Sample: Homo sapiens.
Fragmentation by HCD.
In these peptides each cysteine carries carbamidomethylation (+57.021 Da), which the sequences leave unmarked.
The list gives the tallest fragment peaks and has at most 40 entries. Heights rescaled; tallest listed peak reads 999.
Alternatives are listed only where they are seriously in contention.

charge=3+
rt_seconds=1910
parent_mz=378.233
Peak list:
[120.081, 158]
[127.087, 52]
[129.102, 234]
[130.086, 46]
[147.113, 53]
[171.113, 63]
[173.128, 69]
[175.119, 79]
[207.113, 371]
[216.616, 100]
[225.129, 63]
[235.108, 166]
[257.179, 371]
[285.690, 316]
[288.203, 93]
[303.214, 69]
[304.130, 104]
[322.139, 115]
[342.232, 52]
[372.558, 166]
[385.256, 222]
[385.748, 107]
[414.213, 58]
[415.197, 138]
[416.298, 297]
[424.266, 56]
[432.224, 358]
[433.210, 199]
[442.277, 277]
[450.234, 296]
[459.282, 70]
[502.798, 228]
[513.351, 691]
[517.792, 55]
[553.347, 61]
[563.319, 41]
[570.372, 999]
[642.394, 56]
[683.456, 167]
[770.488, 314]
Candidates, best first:
* KSFSLGPLRK, probability 0.99
Molecular formula: C52H89N15O13
Monoisotopic mass: 1131.6764 Da
Bond coverage: 9 of 9
Protein match: Interferon-induced protein with tetratricopeptide repeats 5 (IFIT5, Q13325)
Protein positions: 197-206
Species: Homo sapiens
Order not shown by the fragments: none
Assigned peaks: 120.081: Imm-F | 129.102: y1-H2O | 130.086: y1-NH3 | 147.113: y1 | 171.113: internal LG | 207.113: internal SF-CO | 216.616: b4-H2O²⁺ | 235.108: internal SF | 257.179: y4²⁺ | 285.690: y5²⁺ | 303.214: y2 | 304.130: internal SFS-H2O | 322.139: internal SFS | 342.232: y6²⁺ | 372.558: precursor-NH3³⁺ | 385.748: y7²⁺ | 416.298: y3 | 424.266: internal GPLR | 432.224: b4-H2O | 433.210: b4-NH3 | 450.234: b4 | 459.282: y8²⁺ | 502.798: y9²⁺ | 513.351: y4 | 553.347: y5-NH3 | 563.319: b5 | 570.372: y5 | 683.456: y6 | 770.488: y7